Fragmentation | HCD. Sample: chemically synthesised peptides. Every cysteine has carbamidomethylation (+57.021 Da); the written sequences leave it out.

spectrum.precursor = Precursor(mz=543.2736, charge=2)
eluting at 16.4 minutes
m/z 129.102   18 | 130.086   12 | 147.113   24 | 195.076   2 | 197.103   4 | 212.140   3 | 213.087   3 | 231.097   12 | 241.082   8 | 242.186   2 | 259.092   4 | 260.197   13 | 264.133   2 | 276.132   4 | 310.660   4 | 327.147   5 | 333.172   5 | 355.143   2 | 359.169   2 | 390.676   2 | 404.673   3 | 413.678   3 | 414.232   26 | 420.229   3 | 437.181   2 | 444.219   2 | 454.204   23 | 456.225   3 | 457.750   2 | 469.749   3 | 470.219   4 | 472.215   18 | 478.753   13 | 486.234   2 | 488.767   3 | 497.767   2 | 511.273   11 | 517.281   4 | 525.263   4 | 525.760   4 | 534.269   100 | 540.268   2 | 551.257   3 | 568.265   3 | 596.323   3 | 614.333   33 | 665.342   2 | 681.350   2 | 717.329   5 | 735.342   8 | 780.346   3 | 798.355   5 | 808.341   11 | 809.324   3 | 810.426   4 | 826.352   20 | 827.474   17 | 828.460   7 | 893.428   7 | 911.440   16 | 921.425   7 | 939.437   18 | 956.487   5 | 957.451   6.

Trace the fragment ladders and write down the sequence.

Precursor m/z 543.2736 at 2+ works out to 1084.533 Da neutral mass.

y series, read from the C-terminus, starting from water plus a proton (19.018):
y1 147.113: +128.095 = K
y2 260.197: +113.084 = L/I
y3 420.229: +160.032 = C(+57.02)
y4 517.281: +97.052 = P
y5 614.333: +97.052 = P
MH+ exceeds the last y ion by 471.21, corresponding to a gap, not read here

From a start of one proton (1.007), the b ions read from the N-terminal end:
b2 259.092: +258.085 = tentatively E + E
b4 472.215: +213.123 = a gap, perhaps G + R, or N + V
b 826.352: +354.137 = a gap, not read here
b 939.437: +113.085 = L/I
Step from the last b ion to MH+ less water: 128.09 = K

These singly charged ions give only part of the sequence: <258.085><213.123>PPCLK. L is written for L/I.

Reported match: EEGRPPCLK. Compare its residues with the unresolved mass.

Gap 258.085 -> EE (258.085)
Gap 213.123 -> GR (213.123)
The peptide's calculated mass is 1084.534 Da.

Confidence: 0.99
Assignments: y1-H2O 129.102, y1-NH3 130.086, y1 147.113, a2 231.097, b2-H2O 241.082, y2-H2O 242.186, b2 259.092, y2 260.197, b5-H2O++ 276.132, int PPC 355.143, b7-H2O++ 404.673, b7++ 413.678, y7++ 414.232, y3 420.229, a4 444.219, b4-H2O 454.204, y8-H2O++ 469.749, b8++ 470.219, b4 472.215, y8++ 478.753, y4 517.281, prec-H2O++ 534.269, b5-H2O 551.257, y5 614.333, a7 798.355, b7-H2O 808.341, b7-NH3 809.324, y7-NH3 810.426, b7 826.352, a8 911.440, b8-H2O 921.425, b8 939.437